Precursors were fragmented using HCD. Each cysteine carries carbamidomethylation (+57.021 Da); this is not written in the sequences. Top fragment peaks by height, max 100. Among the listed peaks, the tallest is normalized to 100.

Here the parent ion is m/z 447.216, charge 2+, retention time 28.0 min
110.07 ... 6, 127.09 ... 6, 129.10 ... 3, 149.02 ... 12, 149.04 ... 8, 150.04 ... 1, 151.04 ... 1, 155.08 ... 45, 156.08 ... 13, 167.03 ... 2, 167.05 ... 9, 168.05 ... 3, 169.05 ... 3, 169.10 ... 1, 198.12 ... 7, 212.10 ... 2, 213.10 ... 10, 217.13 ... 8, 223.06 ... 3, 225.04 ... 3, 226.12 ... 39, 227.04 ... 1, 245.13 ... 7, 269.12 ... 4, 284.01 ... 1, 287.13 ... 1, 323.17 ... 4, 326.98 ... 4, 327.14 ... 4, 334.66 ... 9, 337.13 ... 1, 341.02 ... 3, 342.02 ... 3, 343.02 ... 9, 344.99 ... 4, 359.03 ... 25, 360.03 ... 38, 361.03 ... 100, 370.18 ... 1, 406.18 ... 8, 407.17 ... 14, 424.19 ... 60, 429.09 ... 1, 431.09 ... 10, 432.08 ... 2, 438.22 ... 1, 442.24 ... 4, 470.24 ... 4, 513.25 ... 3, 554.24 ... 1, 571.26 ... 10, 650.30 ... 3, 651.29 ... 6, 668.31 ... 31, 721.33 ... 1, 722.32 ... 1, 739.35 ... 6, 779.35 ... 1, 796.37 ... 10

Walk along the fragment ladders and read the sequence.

Converting the precursor at m/z 447.216 (2+) to neutral mass gives 892.417 Da.

The y series is read from the C-terminus and starts from water plus a proton (19.018):
y1 156.08: +137.06 = H
y2 213.10: +57.02 = G
y3 327.14: +114.04 = N
y4 424.19: +97.05 = P
y5 571.26: +147.07 = F
y6 668.31: +97.05 = P
y7 739.35: +71.04 = A
y8 796.37: +57.02 = G
Delta mass, final y ion to intact peptide (MH+): 97.05 = P

Here is the b series, read from the N-terminus and starting from a proton (1.007):
b2 155.08: +154.07 = possibly G + P (order not shown)
b3 226.12: +71.04 = A
b4 323.17: +97.05 = P
b5 470.24: +147.07 = F

PGAPFPNGH matches; calculated mass 892.419 Da.

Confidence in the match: very strong, 99%
What each peak is: 156.08 -> y1 | 213.10 -> y2 | 327.14 -> y3 | 424.19 -> y4 | 571.26 -> y5 | 668.31 -> y6 | 334.66 -> y6^2 | 739.35 -> y7 | 370.18 -> y7^2 | 796.37 -> y8 | 155.08 -> b2 | 226.12 -> b3 | 323.17 -> b4 | 470.24 -> b5 | 406.18 -> y4-18 | 407.17 -> y4-17 | 554.24 -> y5-17 | 651.29 -> y6-17 | 722.32 -> y7-17 | 779.35 -> y8-17 | 721.33 -> b8-17 | 127.09 -> a2 | 198.12 -> a3 | 442.24 -> a5 | 438.22 -> precursor-18^2 | 169.10 -> internal AP | 212.10 -> internal PN | 217.13 -> internal PF-28 | 245.13 -> internal PF | 269.12 -> internal PNG | 513.25 -> internal PFPNG | 110.07 -> imm. H